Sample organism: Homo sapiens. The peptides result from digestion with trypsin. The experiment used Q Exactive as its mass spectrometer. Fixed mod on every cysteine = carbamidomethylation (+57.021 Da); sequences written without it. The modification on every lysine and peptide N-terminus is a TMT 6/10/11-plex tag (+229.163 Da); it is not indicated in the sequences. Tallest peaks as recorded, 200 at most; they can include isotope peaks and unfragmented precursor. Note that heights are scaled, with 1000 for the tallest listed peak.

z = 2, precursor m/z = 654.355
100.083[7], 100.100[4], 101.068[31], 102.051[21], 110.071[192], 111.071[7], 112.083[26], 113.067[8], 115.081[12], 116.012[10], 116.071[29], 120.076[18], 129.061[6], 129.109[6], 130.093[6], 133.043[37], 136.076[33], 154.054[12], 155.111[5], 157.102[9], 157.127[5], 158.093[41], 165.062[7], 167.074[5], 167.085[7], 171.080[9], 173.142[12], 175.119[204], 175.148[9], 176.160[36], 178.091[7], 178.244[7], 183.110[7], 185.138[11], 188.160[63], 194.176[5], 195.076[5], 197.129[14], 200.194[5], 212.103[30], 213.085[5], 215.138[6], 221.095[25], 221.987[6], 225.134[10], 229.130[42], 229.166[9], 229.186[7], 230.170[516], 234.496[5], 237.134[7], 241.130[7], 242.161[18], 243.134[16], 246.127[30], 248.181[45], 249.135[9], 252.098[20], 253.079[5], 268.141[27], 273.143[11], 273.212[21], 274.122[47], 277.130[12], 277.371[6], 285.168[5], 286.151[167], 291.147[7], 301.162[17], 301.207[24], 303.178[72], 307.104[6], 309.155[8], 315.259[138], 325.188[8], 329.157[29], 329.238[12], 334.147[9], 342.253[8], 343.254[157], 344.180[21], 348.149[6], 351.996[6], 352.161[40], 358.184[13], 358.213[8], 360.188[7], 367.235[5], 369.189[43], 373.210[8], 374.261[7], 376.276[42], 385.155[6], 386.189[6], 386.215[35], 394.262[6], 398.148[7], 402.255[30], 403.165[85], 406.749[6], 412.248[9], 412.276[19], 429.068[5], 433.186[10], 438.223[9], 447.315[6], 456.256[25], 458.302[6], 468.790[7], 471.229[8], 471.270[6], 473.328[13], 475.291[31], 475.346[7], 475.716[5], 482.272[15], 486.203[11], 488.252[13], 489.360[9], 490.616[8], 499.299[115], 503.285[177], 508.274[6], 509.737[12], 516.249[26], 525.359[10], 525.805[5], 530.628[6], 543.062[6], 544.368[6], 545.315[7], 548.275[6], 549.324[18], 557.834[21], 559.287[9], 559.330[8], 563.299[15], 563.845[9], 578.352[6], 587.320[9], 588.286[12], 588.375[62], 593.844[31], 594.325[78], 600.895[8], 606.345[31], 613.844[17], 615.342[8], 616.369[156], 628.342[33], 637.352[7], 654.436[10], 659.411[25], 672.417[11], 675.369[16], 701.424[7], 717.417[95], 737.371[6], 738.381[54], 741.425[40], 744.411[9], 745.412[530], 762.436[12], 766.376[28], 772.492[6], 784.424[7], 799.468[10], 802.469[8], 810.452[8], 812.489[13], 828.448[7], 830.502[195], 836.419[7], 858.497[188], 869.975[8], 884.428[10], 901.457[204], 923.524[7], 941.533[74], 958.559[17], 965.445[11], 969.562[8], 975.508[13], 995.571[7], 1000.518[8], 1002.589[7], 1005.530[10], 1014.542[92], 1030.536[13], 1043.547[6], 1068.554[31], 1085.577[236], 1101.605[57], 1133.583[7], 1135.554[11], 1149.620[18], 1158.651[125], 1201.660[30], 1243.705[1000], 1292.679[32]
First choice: ICLEIM(ox)QR
Posterior probability: 99%
Close rivals: none
Formula: C52[13C]4H99N14[15N]O16S2 | Calculated mass: 1306.6940 Da | Backbone bonds with an ion: 7 of 7 | Source protein: Vigilin (HDLBP, Q00341) | Residues: 103-110 | Precursor neutral mass: 1306.695 Da
Marked peaks:
- 745.41: b4
- 230.17: tag ion
- 901.46: y7-CH4SO
- 175.12: y1
- 830.50: a5
- 858.50: b5
- 503.29: b2
- 286.15: y2-NH3
- 343.25: b1
- 616.37: b3
- 315.26: a1
- 499.30: y4-CH4SO
- 717.42: a4
- 403.17: internal CLE
- 941.53: b6-CH4SO
- 303.18: y2
- 588.38: a3
- 158.09: y1-NH3
- 741.43: y6-CH4SO
- 133.04: C(cam) immonium
- 386.22: y3-CH4SO
- 628.34: y5-CH4SO
- 475.29: a2
- 516.25: internal CLEI
- 563.30: y4
- 1005.53: b6
- 433.19: y3-NH3
- 1133.58: b7
- 385.16: internal CLE-H2O
- 285.17: y2-H2O